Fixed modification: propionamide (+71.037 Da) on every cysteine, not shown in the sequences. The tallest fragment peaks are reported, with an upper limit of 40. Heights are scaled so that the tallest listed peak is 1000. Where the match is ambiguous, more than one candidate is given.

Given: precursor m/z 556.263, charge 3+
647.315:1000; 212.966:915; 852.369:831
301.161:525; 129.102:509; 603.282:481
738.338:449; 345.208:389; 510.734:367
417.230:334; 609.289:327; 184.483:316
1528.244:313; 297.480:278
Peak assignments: 345.208 y3+, 609.289 y5+, 738.338 y6+, 852.369 y7+, 510.734 y9++, 417.230 b3+, 647.315 b5+, 129.102 y1-H2O+
Assignment: RLM[Oxidation]ETPANEM[Dioxidation]TPTK (confidence 40%)
Observed mass: 1665.767 Da

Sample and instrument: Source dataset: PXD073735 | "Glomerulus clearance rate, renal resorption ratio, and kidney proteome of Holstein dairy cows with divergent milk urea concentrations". Sample origin: Bos taurus. The sample: strain: German Holstein; material: kidney cortex and medulla; medium: total mixed ration, 15% crude protein. The protease here was trypsin. The mass spectrometer was Q Exactive HF.